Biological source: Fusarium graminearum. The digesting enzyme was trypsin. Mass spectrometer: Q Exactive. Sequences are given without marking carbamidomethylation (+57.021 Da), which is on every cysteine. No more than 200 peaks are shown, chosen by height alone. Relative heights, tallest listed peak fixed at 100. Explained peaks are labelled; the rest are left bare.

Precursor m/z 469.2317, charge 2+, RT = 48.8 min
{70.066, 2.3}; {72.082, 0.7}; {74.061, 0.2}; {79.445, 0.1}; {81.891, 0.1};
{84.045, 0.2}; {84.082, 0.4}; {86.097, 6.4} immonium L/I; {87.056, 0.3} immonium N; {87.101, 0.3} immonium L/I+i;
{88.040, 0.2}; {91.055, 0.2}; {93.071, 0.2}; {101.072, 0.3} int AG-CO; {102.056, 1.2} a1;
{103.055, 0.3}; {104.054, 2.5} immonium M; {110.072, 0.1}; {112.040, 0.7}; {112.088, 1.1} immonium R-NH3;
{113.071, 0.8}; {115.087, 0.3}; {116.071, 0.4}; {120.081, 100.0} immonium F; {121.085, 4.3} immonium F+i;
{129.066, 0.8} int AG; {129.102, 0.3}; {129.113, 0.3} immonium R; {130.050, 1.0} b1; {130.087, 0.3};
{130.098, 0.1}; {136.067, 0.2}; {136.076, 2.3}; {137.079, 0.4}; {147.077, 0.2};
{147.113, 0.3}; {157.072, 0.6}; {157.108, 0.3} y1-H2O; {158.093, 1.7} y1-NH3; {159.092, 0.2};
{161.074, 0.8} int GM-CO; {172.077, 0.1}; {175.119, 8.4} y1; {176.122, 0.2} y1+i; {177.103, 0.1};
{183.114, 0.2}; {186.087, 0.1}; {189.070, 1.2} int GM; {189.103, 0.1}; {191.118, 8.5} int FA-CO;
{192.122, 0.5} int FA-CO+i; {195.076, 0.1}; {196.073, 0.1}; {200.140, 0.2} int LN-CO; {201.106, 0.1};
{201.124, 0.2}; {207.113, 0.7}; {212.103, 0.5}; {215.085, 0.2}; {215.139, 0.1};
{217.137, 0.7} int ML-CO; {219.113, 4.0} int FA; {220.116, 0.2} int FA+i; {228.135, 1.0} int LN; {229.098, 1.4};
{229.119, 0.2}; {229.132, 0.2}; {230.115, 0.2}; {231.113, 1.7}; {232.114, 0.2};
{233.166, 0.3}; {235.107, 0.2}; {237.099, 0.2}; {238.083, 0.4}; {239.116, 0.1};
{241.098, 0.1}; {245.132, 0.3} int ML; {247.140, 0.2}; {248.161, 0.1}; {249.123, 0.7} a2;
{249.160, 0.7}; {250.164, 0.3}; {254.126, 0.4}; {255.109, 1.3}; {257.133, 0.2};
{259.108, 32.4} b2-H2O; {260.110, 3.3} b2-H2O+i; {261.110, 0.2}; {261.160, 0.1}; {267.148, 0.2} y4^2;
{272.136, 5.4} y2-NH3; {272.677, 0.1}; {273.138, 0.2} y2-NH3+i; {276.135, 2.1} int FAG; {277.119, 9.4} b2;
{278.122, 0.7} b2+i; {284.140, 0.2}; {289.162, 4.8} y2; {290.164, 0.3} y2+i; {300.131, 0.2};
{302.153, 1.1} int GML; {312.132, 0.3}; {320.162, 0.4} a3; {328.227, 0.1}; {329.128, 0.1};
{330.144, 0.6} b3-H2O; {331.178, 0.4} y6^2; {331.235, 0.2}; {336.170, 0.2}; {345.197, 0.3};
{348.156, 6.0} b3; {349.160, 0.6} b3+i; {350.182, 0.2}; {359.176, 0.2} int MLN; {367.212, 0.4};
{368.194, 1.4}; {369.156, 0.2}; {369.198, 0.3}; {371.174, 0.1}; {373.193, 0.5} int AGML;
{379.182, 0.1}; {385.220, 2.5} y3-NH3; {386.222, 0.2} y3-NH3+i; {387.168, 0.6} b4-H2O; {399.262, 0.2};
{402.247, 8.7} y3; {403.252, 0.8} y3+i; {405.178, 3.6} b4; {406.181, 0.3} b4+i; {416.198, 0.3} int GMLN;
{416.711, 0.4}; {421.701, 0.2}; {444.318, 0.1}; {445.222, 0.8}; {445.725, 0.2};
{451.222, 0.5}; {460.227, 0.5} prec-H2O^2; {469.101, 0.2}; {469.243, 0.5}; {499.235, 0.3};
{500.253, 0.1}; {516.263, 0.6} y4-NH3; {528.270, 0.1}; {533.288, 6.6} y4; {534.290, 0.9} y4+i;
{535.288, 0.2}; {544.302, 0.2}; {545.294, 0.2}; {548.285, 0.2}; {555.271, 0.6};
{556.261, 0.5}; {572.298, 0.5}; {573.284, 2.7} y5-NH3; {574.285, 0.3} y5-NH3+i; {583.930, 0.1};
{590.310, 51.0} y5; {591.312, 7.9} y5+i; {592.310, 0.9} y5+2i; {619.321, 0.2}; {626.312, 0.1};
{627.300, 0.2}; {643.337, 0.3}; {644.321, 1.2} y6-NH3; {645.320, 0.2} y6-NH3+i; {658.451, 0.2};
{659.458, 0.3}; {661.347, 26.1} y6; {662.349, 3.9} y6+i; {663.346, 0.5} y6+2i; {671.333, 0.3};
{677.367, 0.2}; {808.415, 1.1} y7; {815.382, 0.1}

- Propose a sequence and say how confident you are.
  (+42.01)-SFAGMLNR, 0.99

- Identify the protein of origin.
  calcium/calmodulin-dependent protein kinase (FUG_LOCUS477335, A0A4E9EI19, Gibberella zeae), residues 2 to 9.